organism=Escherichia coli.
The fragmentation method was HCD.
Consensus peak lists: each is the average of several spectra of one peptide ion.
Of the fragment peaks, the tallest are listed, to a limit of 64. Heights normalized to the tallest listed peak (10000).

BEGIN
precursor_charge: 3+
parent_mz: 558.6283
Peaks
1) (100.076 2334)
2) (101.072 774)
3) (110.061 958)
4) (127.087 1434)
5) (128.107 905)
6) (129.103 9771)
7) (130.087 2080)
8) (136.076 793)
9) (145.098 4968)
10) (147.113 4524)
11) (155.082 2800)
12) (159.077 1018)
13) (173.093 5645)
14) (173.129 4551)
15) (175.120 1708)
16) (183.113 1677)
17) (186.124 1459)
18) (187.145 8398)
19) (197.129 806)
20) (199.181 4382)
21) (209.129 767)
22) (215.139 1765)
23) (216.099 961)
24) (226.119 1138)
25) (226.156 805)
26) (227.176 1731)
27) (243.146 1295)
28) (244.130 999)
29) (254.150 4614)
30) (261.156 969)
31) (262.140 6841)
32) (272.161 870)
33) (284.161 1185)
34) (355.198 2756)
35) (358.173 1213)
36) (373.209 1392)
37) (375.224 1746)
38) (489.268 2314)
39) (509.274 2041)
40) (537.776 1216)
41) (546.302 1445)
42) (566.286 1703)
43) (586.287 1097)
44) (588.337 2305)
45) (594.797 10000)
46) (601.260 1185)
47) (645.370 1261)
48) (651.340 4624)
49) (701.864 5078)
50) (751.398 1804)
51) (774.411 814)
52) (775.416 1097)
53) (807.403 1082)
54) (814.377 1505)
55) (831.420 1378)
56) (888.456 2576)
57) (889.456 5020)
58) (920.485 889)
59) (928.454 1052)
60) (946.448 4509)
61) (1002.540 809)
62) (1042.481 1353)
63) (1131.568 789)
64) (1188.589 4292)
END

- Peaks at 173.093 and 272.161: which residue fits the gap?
  The match is valine (V): gap 99.068, residue mass 99.068.

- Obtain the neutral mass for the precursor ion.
  1672.863 Da, the result of (m/z minus 1.00728) times 3.

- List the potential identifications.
  ATVTIGGKDQDVNIDK (0.99)

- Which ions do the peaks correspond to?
  imm(Q) (101.072) | y1-H2O+ (129.103) | y1-NH3+ (130.087) | a2+ (145.098) | y1+ (147.113) | b2-H2O+ (155.082) | b2+ (173.093) | internal GK (186.124) | internal TI-CO (187.145) | internal TI-H2O (197.129) | internal TI (215.139) | internal GGK (243.146) | y2-H2O+ (244.130) | b3-H2O+ (254.150) | y2+ (262.140) | b3+ (272.161) | b4-H2O+ (355.198) | internal GGKD (358.173) | b4+ (373.209) | y3+ (375.224) | y4+ (489.268) | y9++ (537.776) | y10++ (566.286) | y11-NH3++ (586.287) | y5+ (588.337) | y11++ (594.797) | y12++ (651.340) | y13++ (701.864) | y14++ (751.398) | y7+ (831.420) | y8+ (946.448) | y10+ (1131.568) | y11+ (1188.589)

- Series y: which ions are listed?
  y1, y2, y3, y4, y5, y7, y8, y9, y10, y11, y12, y13 and y14.

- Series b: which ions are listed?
  b2, b3 and b4.